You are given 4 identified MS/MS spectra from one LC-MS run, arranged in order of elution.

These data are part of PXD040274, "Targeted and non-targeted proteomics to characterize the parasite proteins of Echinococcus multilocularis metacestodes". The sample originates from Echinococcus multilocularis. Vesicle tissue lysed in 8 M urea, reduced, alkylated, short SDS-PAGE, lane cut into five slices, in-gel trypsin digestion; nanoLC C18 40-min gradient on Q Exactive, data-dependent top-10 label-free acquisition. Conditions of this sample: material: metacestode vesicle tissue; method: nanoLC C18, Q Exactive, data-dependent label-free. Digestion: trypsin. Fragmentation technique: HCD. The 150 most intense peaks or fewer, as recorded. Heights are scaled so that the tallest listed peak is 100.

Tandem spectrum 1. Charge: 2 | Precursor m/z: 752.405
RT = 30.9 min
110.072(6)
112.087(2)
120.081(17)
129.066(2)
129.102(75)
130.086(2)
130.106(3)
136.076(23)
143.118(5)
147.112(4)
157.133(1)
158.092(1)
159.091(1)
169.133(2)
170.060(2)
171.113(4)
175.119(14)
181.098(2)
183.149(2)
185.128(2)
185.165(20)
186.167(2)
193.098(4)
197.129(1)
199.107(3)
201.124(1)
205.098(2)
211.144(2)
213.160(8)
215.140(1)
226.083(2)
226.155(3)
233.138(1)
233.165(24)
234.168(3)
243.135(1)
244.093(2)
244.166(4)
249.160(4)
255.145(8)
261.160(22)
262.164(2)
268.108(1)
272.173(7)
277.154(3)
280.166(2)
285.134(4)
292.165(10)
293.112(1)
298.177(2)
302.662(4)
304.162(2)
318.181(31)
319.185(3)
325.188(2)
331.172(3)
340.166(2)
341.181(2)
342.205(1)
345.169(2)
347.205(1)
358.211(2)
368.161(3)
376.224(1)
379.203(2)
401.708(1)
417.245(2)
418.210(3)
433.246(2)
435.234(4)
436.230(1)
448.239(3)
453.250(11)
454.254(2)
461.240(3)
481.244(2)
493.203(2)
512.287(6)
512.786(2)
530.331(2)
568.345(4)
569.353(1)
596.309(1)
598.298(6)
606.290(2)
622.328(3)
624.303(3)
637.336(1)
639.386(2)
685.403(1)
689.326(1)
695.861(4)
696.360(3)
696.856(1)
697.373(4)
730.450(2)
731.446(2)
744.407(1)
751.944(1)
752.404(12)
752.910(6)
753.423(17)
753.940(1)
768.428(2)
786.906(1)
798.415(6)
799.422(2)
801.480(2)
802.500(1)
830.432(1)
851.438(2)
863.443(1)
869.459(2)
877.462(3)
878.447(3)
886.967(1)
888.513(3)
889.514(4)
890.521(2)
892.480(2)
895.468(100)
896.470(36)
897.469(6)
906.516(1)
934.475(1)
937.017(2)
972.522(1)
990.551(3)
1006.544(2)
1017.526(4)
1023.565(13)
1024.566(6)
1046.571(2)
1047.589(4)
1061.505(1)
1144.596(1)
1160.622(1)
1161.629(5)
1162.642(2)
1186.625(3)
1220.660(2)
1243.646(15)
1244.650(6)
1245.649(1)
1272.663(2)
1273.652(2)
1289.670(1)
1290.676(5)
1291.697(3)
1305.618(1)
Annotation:
- 175.119: y1 +R
- 272.173: y2 +P
- 435.234: y3 +Y
- 598.298: y4 +Y
- 697.373: y5 +V
- 798.415: y6 +T
- 895.468: y7 +P
- 448.239: y7(2+)
- 1023.565: y8 +K
- 512.287: y8(2+)
- 1186.625: y9 +Y
- 1243.646: y10 +G
- 622.328: y10(2+)
- 695.861: y11(2+) +F
- 261.160: b2 +LF
- 318.181: b3 +G
- 481.244: b4 +Y
- 906.516: b8
- 158.092: y1-NH3
- 255.145: y2-NH3
- 418.210: y3-NH3
- 877.462: y7-H2O
- 878.447: y7-NH3
- 1006.544: y8-NH3
- 233.165: a2
- 453.250: a4
- 752.404: precursor(2+)
- 171.113: internal PT-CO
- 181.098: internal PT-H2O
- 199.107: internal PT
- 201.124: internal TV
- 205.098: internal FG
- 226.155: internal KP
- 280.166: internal PTV-H2O
- 292.165: internal YK
- 298.177: internal PTV
- 368.161: internal FGY
- 461.240: internal PTVY
- 624.303: internal PTVYY
- 112.087: imm(R-NH3)
- 120.081: imm(F)
- 136.076: imm(Y)
- 234.168: a2 isotope
- 262.164: b2 isotope
- 319.185: b3 isotope
- 454.254: a4 isotope
- 512.786: y8(2+) isotope
- 696.360: y11(2+) isotope
- 696.856: y11(2+) 2nd isotope
- 752.910: precursor(2+) isotope
- 799.422: y6 isotope
- 896.470: y7 isotope
- 897.469: y7 2nd isotope
- 1024.566: y8 isotope
- 1244.650: y10 isotope
- 1245.649: y10 2nd isotope
Peptide matches:
1) LFGYKPTVYYPR	99%
Calculated mass: 1502.7922 Da
Cleavages seen: 11 of 11
Stretches of unproven order: none

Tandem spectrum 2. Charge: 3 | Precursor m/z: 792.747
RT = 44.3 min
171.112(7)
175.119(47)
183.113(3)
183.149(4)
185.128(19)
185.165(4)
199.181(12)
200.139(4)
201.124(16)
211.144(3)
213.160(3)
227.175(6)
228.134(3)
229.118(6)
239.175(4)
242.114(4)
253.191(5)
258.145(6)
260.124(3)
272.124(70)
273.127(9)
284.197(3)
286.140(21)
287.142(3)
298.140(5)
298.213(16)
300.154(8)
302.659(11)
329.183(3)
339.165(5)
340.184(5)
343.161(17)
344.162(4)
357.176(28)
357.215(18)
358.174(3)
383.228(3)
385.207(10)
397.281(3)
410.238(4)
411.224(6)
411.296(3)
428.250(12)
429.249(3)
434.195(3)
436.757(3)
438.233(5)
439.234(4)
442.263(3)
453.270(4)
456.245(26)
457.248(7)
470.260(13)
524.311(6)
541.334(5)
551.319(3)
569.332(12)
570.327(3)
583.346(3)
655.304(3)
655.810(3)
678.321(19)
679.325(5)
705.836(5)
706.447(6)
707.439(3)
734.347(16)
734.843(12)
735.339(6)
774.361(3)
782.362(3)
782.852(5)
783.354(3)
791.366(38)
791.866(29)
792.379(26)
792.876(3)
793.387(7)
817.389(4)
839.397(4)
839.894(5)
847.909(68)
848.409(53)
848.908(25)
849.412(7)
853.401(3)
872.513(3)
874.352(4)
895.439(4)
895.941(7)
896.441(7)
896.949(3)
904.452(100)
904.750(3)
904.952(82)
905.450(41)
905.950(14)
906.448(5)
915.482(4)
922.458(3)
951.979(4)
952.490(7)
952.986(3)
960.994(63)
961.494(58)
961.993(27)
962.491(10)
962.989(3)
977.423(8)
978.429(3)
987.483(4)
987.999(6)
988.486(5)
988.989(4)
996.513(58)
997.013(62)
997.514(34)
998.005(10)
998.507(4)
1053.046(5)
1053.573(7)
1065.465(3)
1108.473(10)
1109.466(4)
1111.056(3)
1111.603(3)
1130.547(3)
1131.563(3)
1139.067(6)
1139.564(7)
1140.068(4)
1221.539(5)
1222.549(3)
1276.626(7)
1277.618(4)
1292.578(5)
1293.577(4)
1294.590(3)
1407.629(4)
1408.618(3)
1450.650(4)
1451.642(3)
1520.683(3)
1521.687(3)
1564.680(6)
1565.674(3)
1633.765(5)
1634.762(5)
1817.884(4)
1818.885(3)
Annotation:
- 175.119: y1 +R
- 434.195: y4 +GSD
- 678.321: y6 +PF
- 655.304: y11(2+)
- 705.836: y12(2+) +T
- 734.347: y13(2+) +G
- 847.909: y15(2+) +IN
- 904.452: y16(2+) +I
- 960.994: y17(2+) +I
- 996.513: y18(2+) +A
- 1053.046: y19(2+) +I
- 1139.067: y21(2+) +GD
- 272.124: b3 +VGD
- 385.207: b4 +I
- 456.245: b5 +A
- 569.332: b6 +I
- 817.389: y7-NH3
- 977.423: y8-NH3
- 1108.473: y9-NH3
- 1221.539: y10-NH3
- 1292.578: y11-NH3
- 1450.650: y13-NH3
- 782.362: y14-H2O(2+)
- 782.852: y14-NH3(2+)
- 839.397: y15-NH3(2+)
- 895.439: y16-H2O(2+)
- 895.941: y16-NH3(2+)
- 951.979: y17-H2O(2+)
- 987.999: y18-NH3(2+)
- 438.233: b5-H2O
- 551.319: b6-H2O
- 357.215: a4
- 428.250: a5
- 541.334: a6
- 185.128: internal IA
- 199.181: internal II-CO
- 200.139: internal IN-CO
- 201.124: internal DI-CO
- 227.175: internal II
- 228.134: internal IN
- 229.118: internal DI
- 286.140: internal GDI
- 298.213: internal IAI
- 300.154: internal DIA
- 357.176: internal GDIA
- 411.296: internal IAII
- 273.127: b3 isotope
- 287.142: internal GDI isotope
- 457.248: b5 isotope
- 655.810: y11(2+) isotope
- 679.325: y6 isotope
- 734.843: y13(2+) isotope
- 735.339: y13(2+) 2nd isotope
- 783.354: y14-NH3(2+) isotope
- 839.894: y15-NH3(2+) isotope
- 848.409: y15(2+) isotope
- 848.908: y15(2+) 2nd isotope
- 849.412: y15(2+) 3rd isotope
- 896.441: y16-NH3(2+) isotope
- 896.949: y16-NH3(2+) 2nd isotope
- 904.952: y16(2+) isotope
- 905.450: y16(2+) 2nd isotope
- 905.950: y16(2+) 3rd isotope
- 961.494: y17(2+) isotope
- 961.993: y17(2+) 2nd isotope
- 962.491: y17(2+) 3rd isotope
- 978.429: y8-NH3 isotope
- 997.013: y18(2+) isotope
- 997.514: y18(2+) 2nd isotope
- 1139.564: y21(2+) isotope
- 1140.068: y21(2+) 2nd isotope
- 1222.549: y10-NH3 isotope
- 1293.577: y11-NH3 isotope
- 1294.590: y11-NH3 2nd isotope
- 1451.642: y13-NH3 isotope
Peptide matches:
1) VGDIAIIINGTALMC[+57.0215]RPFGSDR	99%
Calculated mass: 2375.2090 Da
Cleavages seen: 12 of 21
Protein: Ng dimethylarginine dimethylaminohydrolase (EmuJ_000423300, A0A068Y1Q5)
Protein's organism: Echinococcus multilocularis
Stretches of unproven order: G2-D3, I8-N9, A12-R16, P17-F18, G19-D21

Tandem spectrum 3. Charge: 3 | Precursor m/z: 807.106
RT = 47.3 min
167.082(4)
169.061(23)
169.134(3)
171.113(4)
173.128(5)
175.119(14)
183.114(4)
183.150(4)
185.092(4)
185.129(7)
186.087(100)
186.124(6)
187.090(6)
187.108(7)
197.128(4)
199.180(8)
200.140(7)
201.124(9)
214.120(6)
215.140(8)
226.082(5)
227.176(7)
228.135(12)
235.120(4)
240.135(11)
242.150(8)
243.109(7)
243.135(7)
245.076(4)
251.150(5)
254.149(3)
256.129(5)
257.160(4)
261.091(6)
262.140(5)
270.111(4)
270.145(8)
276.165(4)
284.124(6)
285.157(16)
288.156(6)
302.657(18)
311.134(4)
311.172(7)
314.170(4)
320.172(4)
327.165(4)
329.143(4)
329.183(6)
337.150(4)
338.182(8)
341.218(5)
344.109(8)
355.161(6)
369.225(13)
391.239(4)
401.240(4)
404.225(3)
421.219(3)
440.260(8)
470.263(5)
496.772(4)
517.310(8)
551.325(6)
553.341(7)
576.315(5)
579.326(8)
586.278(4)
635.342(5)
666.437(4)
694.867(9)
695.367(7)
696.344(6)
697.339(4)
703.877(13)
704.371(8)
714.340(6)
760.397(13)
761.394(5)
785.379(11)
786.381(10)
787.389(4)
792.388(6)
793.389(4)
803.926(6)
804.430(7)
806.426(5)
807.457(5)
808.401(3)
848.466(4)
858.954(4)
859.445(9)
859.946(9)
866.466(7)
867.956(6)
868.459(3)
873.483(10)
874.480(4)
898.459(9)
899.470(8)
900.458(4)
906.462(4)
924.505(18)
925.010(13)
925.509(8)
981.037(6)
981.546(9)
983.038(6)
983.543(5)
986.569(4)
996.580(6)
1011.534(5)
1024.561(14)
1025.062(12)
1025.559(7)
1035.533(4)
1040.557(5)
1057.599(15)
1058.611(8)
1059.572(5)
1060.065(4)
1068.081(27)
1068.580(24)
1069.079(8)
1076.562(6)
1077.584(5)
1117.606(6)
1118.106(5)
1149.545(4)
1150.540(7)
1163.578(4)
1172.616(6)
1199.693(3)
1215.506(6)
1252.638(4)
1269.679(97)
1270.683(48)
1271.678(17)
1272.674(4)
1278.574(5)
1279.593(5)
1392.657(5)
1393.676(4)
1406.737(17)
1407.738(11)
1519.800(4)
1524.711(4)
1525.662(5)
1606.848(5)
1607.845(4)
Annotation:
- 175.119: y1 +R
- 276.165: y2 +T
- 404.225: y3 +Q
- 517.310: y4 +L
- 760.397: y6 +NE
- 873.483: y7 +L
- 986.569: y8 +L
- 1057.599: y9 +A
- 1172.616: y10 +D
- 1269.679: y11 +P
- 635.342: y11(2+)
- 1406.737: y12 +H
- 703.877: y12(2+)
- 1519.800: y13 +L
- 1606.848: y14 +S
- 803.926: y14(2+)
- 867.956: y15(2+) +Q
- 924.505: y16(2+) +L
- 981.037: y17(2+) +L
- 1024.561: y18(2+) +S
- 1068.081: y19(2+) +S
- 1117.606: y20(2+) +V
- 186.087: b2 +AN
- 285.157: b3 +V
- 1040.557: y9-NH3
- 1252.638: y11-NH3
- 694.867: y12-H2O(2+)
- 858.954: y15-H2O(2+)
- 859.445: y15-NH3(2+)
- 1059.572: y19-NH3(2+)
- 169.061: b2-NH3
- 355.161: b4-NH3
- 257.160: a3
- 173.128: internal SL-CO
- 183.114: internal SL-H2O
- 185.129: internal AL
- 186.124: internal NV-CO
- 187.108: internal VS
- 199.180: internal LL-CO
- 200.140: internal LN-CO
- 201.124: internal SL
- 214.120: internal NV
- 215.140: internal EL-CO
- 227.176: internal LL
- 228.135: internal LN
- 235.120: internal HP
- 242.150: internal LQ
- 243.135: internal EL
- 251.150: internal LH
- 270.145: internal SSL-H2O
- 284.124: internal PDA
- 288.156: internal SSL
- 311.172: internal LQS-H2O
- 320.172: internal SLH-H2O
- 329.183: internal LQS
- 338.182: internal SLH
- 341.218: internal LLN
- 401.240: internal SSLL
- 470.263: internal LLNE
- 187.090: b2 isotope
- 695.367: y12-H2O(2+) isotope
- 761.394: y6 isotope
- 804.430: y14(2+) isotope
- 859.946: y15-NH3(2+) isotope
- 868.459: y15(2+) isotope
- 874.480: y7 isotope
- 925.010: y16(2+) isotope
- 925.509: y16(2+) 2nd isotope
- 981.546: y17(2+) isotope
- 1025.062: y18(2+) isotope
- 1025.559: y18(2+) 2nd isotope
- 1058.611: y9 isotope
- 1060.065: y19-NH3(2+) isotope
- 1068.580: y19(2+) isotope
- 1069.079: y19(2+) 2nd isotope
- 1118.106: y20(2+) isotope
- 1270.683: y11 isotope
- 1271.678: y11 2nd isotope
- 1272.674: y11 3rd isotope
- 1407.738: y12 isotope
- 1607.845: y14 isotope
Peptide matches:
1) ANVSSLLQSLHPDALLNELQTR	99%
Calculated mass: 2418.2867 Da
Cleavages seen: 19 of 21
Protein: Cytoskeleton associated protein CAP Gly (EmuJ_000804800, A0A068Y7L4)
Protein's organism: Echinococcus multilocularis
Stretches of unproven order: A1-N2, N17-E18

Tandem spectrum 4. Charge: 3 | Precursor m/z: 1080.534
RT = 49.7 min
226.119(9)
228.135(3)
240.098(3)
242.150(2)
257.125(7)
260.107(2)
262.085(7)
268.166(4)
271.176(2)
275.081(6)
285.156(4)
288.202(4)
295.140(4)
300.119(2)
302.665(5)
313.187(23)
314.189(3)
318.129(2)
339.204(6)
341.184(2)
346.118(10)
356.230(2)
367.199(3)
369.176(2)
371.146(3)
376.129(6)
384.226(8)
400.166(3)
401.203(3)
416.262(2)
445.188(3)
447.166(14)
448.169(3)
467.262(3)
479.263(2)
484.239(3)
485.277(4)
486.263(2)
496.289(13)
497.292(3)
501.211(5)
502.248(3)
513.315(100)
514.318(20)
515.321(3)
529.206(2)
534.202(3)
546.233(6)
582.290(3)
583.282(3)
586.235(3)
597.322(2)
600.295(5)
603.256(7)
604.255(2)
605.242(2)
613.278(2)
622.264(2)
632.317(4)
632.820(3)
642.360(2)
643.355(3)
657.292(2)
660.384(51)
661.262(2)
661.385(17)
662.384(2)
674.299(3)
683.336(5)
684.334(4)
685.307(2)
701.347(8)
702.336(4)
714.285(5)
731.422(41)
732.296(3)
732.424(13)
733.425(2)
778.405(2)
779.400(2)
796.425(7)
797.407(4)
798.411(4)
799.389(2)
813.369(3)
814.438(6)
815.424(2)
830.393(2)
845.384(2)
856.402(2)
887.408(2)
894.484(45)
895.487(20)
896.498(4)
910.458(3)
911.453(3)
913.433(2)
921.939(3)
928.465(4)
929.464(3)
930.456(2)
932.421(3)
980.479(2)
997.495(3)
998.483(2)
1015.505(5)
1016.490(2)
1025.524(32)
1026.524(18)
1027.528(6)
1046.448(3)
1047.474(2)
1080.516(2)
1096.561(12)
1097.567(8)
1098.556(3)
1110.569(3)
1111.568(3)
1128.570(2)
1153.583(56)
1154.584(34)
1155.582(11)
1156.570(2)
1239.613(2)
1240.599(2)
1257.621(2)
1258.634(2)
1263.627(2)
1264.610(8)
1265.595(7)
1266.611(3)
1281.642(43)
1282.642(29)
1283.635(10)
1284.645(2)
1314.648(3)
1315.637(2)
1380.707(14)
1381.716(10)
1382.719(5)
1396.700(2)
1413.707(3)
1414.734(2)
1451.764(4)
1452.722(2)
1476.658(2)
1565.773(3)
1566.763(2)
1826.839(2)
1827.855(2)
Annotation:
- 288.202: y2 +IR
- 416.262: y3 +Q
- 513.315: y4 +P
- 660.384: y5 +F
- 731.422: y6 +A
- 894.484: y7 +Y
- 1025.524: y8 +M
- 1096.561: y9 +A
- 1153.583: y10 +G
- 1281.642: y11 +Q
- 1380.707: y12 +V
- 1451.764: y13 +A
- 1565.773: y14 +N
- 1826.839: y16 +TC[+57.0215]
- 1156.570: y21(2+)
- 313.187: b3 +AQL
- 384.226: b4 +A
- 485.277: b5 +T
- 600.295: b6 +D
- 701.347: b7 +T
- 814.438: b8 +L
- 928.465: b9 +N
- 1015.505: b10 +S
- 1128.570: b11 +L
- 1257.621: b12 +E
- 1314.648: b13 +G
- 1413.707: b14 +V
- 271.176: y2-NH3
- 496.289: y4-NH3
- 643.355: y5-NH3
- 1264.610: y11-NH3
- 367.199: b4-NH3
- 467.262: b5-H2O
- 582.290: b6-H2O
- 583.282: b6-NH3
- 683.336: b7-H2O
- 796.425: b8-H2O
- 797.407: b8-NH3
- 910.458: b9-H2O
- 911.453: b9-NH3
- 997.495: b10-H2O
- 998.483: b10-NH3
- 1110.569: b11-H2O
- 1111.568: b11-NH3
- 1239.613: b12-H2O
- 1240.599: b12-NH3
- 1396.700: b14-NH3
- 356.230: a4
- 226.119: internal PQ
- 228.135: internal LN
- 242.150: internal QL
- 257.125: internal QGA
- 260.107: internal GAM
- 262.085: internal TC[+57.0215]
- 275.081: internal C[+57.0215]N
- 285.156: internal NAV
- 300.119: internal TDT-H2O
- 318.129: internal TDT
- 339.204: internal PQI
- 346.118: internal C[+57.0215]NA
- 376.129: internal TC[+57.0215]N
- 401.203: internal LATD
- 445.188: internal C[+57.0215]NAV
- 447.166: internal TC[+57.0215]NA
- 314.189: b3 isotope
- 448.169: internal TC[+57.0215]NA isotope
- 497.292: y4-NH3 isotope
- 514.318: y4 isotope
- 515.321: y4 2nd isotope
- 661.385: y5 isotope
- 662.384: y5 2nd isotope
- 684.334: b7-H2O isotope
- 732.424: y6 isotope
- 733.425: y6 2nd isotope
- 798.411: b8-NH3 isotope
- 895.487: y7 isotope
- 896.498: y7 2nd isotope
- 929.464: b9 isotope
- 1026.524: y8 isotope
- 1027.528: y8 2nd isotope
- 1097.567: y9 isotope
- 1154.584: y10 isotope
- 1155.582: y10 2nd isotope
- 1258.634: b12 isotope
- 1282.642: y11 isotope
- 1283.635: y11 2nd isotope
- 1284.645: y11 3rd isotope
- 1381.716: y12 isotope
- 1382.719: y12 2nd isotope
- 1827.855: y16 isotope
Peptide matches:
1) AQLATDTLNSLEGVTC[+57.0215]NAVQGAMYAFPQIR	99%
Calculated mass: 3238.5751 Da
Cleavages seen: 25 of 29
Protein: alanine transaminase (EmuJ_000317500, A0A068XV98)
Protein's organism: Echinococcus multilocularis
Stretches of unproven order: A1-L3, T15-C16, I29-R30